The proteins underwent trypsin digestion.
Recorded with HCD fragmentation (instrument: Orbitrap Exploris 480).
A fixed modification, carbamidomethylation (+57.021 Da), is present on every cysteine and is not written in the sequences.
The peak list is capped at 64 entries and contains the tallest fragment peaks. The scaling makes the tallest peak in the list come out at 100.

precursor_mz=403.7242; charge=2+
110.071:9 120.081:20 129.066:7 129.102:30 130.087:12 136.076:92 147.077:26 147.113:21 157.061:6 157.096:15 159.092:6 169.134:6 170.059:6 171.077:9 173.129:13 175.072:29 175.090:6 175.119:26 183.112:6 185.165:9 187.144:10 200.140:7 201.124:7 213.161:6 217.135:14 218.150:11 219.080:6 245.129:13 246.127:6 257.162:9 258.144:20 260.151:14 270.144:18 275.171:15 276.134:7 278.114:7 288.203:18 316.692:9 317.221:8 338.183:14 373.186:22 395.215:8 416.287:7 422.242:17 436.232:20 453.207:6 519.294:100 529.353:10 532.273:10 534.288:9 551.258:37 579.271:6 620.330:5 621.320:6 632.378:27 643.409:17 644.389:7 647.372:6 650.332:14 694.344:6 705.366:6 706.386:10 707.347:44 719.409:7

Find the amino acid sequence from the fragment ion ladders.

Charge 2+ and m/z 403.7242 put the neutral mass of the precursor at 805.434 Da.

For the y series, read from the C-terminus and start from water plus a proton (19.018):
y1 147.113: +128.095 = K
y2 275.171: +128.058 = Q
y3 422.242: +147.071 = F
y4 519.294: +97.052 = P
y5 632.378: +113.084 = L/I
y6 719.409: +87.031 = S
The whole peptide (MH+) lies 87.03 above the last y ion, matching S

b ladder from the N-terminus, baseline proton = 1.007:
b2 175.072: +174.065 = maybe S + S
b? 532.273: +357.201 = unidentified residues
Delta (MH+ - H2O - last b): 256.16 = a mass that would fit K + Q

Record: peptide SSLPFQK, matched; mass 805.433 Da, calculated. The ladders do not distinguish L from I.

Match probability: 99%
Assigned peaks:
* 120.081 = immonium F
* 129.102 = y1-H2O
* 130.087 = y1-NH3
* 147.077 = a2
* 147.113 = y1
* 157.061 = b2-H2O
* 175.072 = b2
* 257.162 = y2-H2O
* 258.144 = y2-NH3
* 260.151 = y4^2
* 270.144 = b3-H2O
* 275.171 = y2
* 316.692 = y5^2
* 373.186 = internal PFQ
* 395.215 = p-NH3^2
* 422.242 = y3
* 519.294 = y4
* 532.273 = b5
* 632.378 = y5
* 719.409 = y6